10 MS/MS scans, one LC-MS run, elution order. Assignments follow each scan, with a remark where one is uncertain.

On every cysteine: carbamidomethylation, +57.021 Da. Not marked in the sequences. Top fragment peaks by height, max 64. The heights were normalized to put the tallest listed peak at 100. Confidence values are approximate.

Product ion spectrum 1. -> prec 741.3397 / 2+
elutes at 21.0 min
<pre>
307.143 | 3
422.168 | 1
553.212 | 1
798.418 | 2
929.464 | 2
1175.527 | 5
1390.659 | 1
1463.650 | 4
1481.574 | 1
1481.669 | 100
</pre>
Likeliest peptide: LRNQTGAGMMDCK
ID confidence: high
Other candidates: n/a
Modifications: only the fixed ones
Precursor mass error: +4.3 ppm
Fragment assignments: 1481.669: p | 1175.527: b11 | 307.143: y2 | 929.464: b9 | 798.418: b8 | 553.212: y4 | 422.168: y3

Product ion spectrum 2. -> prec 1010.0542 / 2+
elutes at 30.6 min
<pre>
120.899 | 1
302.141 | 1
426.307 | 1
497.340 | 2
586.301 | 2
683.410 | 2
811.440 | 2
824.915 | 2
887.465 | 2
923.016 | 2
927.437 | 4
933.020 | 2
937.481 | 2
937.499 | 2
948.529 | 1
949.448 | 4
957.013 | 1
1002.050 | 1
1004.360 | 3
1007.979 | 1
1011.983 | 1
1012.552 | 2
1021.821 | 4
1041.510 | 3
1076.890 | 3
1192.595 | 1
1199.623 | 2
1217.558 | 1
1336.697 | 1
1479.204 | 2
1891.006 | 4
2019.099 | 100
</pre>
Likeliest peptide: KIAIAADHAGYEYKEIVK
ID confidence: high
Other candidates: n/a
Modifications: none
Precursor mass error: +5.0 ppm
Fragment assignments: 2019.099: p | 1891.006: y17 | 937.481: y17-NH3^2 | 683.410: b7 | 497.340: b5 | 1199.623: y10 | 887.465: b16^2 | 948.529: b10 | 1336.697: y11 | 426.307: b4

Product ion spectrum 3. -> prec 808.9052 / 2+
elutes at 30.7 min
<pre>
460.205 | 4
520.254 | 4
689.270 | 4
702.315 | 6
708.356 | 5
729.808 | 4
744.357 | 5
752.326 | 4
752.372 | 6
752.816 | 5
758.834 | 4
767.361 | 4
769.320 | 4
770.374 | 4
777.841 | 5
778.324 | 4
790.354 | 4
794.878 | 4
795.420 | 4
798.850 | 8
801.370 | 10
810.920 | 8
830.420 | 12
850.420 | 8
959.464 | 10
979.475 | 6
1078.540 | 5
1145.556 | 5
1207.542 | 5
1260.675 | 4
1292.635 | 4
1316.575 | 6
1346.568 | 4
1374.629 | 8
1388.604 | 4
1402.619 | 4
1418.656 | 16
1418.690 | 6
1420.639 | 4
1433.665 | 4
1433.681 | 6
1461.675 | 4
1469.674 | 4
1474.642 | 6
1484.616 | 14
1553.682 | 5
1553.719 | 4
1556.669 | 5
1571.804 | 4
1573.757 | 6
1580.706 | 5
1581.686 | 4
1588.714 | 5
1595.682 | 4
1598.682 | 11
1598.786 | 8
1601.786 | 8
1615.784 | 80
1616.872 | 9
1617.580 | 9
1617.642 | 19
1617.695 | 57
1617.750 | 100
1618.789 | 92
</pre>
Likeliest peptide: VVSGESVEPNVGNAMK
ID confidence: high
Other candidates: n/a
Modifications: none
Precursor mass error: +5.1 ppm
Fragment assignments: 1418.656: y14 | 830.420: y8 | 959.464: y9 | 1145.556: y11 | 520.254: y5

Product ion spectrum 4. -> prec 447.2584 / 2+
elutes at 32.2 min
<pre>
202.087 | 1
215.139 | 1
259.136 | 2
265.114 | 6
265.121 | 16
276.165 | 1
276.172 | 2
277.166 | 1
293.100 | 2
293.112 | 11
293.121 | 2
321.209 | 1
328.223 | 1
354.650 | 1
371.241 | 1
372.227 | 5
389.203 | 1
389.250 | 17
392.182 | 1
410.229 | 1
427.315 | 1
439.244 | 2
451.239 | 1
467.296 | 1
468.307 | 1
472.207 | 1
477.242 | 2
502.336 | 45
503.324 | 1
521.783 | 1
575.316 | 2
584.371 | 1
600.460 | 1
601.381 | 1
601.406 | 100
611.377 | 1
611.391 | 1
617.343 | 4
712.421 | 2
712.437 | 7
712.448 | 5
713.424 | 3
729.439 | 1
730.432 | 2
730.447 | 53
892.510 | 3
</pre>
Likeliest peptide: YEVLLTR
ID confidence: low
Other candidates: YEVILTR, low
The sequence fits with Ile and with Leu.
Fragment assignments (top candidate): 601.406: y5 | 730.447: y6 | 502.336: y4 | 389.250: y3 | 265.121: a2 | 293.112: b2 | 712.437: y6-H2O | 372.227: y3-NH3 | 713.424: y6-NH3 | 259.136: y2-NH3 | 392.182: b3 | 276.165: y2 | 328.223: int. LLT | 215.139: int. LT | 584.371: y5-NH3 | 371.241: y3-H2O

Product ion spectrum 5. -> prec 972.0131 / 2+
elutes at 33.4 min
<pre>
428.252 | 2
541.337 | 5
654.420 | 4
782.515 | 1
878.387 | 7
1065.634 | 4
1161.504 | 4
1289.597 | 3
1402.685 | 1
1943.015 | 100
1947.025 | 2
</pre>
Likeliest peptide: VSQLLIKPADPNCTVCK
ID confidence: high
Other candidates: n/a
Modifications: only the fixed ones
Precursor mass error: +5.2 ppm
Fragment assignments: 1943.015: p | 878.387: y7 | 541.337: b5 | 654.420: b6 | 1161.504: y10 | 1065.634: b10 | 1289.597: y11 | 428.252: b4 | 782.515: b7 | 1402.685: y12

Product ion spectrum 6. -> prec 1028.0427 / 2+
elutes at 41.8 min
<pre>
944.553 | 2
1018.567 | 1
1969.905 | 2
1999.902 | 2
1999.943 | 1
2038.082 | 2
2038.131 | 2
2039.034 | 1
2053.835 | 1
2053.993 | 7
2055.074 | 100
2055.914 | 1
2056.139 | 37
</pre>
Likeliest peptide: TVHECALKGDPIAIEVFR
ID confidence: low
Other candidates: n/a
Fragment assignments: 2055.074: p | 944.553: y8

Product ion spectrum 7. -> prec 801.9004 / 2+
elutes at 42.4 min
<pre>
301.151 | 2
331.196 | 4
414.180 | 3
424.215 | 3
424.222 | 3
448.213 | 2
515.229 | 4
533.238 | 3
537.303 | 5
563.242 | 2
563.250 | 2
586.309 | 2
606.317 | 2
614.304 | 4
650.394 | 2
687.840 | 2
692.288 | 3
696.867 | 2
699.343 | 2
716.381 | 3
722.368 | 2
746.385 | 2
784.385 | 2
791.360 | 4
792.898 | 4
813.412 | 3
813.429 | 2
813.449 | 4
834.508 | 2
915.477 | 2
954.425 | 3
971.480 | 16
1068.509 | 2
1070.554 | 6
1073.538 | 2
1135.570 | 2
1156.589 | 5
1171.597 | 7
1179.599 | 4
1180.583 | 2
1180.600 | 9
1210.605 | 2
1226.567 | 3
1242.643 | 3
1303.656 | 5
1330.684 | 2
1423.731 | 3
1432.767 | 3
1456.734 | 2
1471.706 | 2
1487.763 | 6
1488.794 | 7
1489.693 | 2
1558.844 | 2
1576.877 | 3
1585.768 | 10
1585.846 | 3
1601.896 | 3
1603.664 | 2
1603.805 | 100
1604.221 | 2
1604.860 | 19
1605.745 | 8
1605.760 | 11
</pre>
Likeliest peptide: AGTMATVGTTSFFPSK
ID confidence: high
Other candidates: n/a
Modifications: none
Precursor mass error: +6.4 ppm
Fragment assignments: 971.480: y9 | 1171.597: y11 | 1070.554: y10 | 515.229: b6-H2O | 331.196: y3 | 813.412: y7 | 533.238: b6 | 1242.643: y12 | 414.180: b5-H2O
Another precursor seems to contribute: DGKFDEVYLIYNK [z=2] - 301.151: b3 | 424.215: y3 | 537.303: y4 | 563.242: b5 | 692.288: b6 | 791.360: b7 | 813.449: y6 | 954.425: b8 | 1156.589: y9 | 1180.583: b10 | 1303.656: y10

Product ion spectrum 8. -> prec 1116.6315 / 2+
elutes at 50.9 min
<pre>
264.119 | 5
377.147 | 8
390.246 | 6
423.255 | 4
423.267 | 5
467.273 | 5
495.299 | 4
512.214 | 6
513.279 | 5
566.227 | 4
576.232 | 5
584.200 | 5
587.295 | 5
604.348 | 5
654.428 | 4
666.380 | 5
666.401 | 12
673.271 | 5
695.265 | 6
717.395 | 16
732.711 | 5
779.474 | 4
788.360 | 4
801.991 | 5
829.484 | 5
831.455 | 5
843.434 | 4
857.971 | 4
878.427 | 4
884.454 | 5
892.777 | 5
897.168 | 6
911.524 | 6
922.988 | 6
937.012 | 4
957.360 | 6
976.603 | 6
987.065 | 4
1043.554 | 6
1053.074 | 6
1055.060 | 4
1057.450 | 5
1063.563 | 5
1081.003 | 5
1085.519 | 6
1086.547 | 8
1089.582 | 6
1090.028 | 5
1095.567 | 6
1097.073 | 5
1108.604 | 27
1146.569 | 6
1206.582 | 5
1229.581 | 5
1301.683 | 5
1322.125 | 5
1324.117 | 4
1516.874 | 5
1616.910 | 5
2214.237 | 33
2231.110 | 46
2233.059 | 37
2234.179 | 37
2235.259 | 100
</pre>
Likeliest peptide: NFDKLVNAQNLPVIKDYLK
ID confidence: high
Other candidates: n/a
Modifications: none
Precursor mass error: +7.6 ppm
Fragment assignments: 717.395: b6 | 377.147: b3 | 1043.554: b18^2 | 884.454: b8-H2O | 666.380: y5 | 779.474: y6 | 423.255: y3

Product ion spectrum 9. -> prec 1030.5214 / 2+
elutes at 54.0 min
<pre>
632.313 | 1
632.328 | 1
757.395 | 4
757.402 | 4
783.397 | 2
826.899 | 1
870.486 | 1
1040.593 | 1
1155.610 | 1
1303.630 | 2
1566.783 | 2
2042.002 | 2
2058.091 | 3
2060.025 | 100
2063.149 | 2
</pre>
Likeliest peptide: FFISHGTDDAVIPLEWGR
ID confidence: high
Other candidates: n/a
Modifications: none
Precursor mass error: +5.8 ppm
Fragment assignments: 2060.025: p | 757.395: b14^2 | 757.402: y6 | 1303.630: b12 | 783.397: y14^2 | 632.313: b5 | 870.486: y7 | 1155.610: y10 | 826.899: y15^2 | 1040.593: y9

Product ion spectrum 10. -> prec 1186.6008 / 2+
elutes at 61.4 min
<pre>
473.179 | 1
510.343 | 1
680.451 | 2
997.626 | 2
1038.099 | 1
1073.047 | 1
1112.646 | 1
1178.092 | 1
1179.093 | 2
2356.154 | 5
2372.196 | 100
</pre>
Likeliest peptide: DLTCISNNAGVDDFGLGLLLHK
ID confidence: low
Other candidates: n/a
Fragment assignments: 2372.196: p | 680.451: y6 | 997.626: y9 | 510.343: y4 | 1112.646: y10 | 1178.092: p-NH3^2

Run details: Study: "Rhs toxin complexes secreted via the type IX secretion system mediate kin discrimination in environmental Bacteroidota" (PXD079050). The sample material stems from Chryseobacterium nematophagum. Conditions of this sample: material: culture supernatant (secreted proteins); time: overnight culture; extract: TCA precipitation. The proteins were cleaved with trypsin. Tandem mass spectra were obtained on timsTOF HT.